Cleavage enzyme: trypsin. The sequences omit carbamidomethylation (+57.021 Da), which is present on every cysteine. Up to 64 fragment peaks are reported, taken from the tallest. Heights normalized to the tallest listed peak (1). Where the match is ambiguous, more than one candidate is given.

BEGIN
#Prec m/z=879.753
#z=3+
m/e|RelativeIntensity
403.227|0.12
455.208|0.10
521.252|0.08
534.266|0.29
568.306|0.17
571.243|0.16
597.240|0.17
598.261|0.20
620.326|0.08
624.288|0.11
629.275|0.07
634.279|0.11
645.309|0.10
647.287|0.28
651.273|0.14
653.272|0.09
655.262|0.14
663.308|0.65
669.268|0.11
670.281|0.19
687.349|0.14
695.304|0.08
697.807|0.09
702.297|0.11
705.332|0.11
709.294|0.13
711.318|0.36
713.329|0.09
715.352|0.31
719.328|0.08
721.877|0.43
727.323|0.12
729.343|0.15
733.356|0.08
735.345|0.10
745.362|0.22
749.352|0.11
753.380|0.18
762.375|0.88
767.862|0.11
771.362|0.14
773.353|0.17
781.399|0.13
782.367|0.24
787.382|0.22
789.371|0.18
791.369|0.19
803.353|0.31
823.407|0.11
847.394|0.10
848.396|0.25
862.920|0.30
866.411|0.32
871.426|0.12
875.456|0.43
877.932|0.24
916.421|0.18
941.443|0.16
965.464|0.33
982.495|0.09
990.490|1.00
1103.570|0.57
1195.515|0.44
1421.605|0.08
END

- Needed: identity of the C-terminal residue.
  Arginine, written R.

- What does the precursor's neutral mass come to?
  Applying (m/z − 1.00728) × 3 yields 2636.237 Da.

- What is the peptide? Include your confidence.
    FMNKVDMVDDPELLDLVEMEVR (99%)

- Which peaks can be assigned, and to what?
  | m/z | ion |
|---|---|
| 990.490 | y8+ |
| 762.375 | y6+ |
| 663.308 | y5+ |
| 1103.570 | y9+ |
| 1195.515 | b10+ |
| 721.877 | y12++ |
| 875.456 | y7+ |
| 711.318 | b12++ |
| 965.464 | b8+ |
| 534.266 | y4+ |
| 877.932 | y15-NH3++ |
| 745.362 | y6-NH3+ |
| 598.261 | b10++ |
| 403.227 | y3+ |
| 702.297 | b12-H2O++ |
| 645.309 | y5-H2O+ |
| 735.345 | b6+ |
| 1421.605 | b12+ |
| 620.326 | b5+ |
| 521.252 | b4+ |

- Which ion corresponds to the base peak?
  The signal at m/z 990.490 is annotated y8+: the last 8 residues (DLVEMEVR), charge 1+.

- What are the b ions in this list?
  b4, b5, b6, b8, b10 and b12.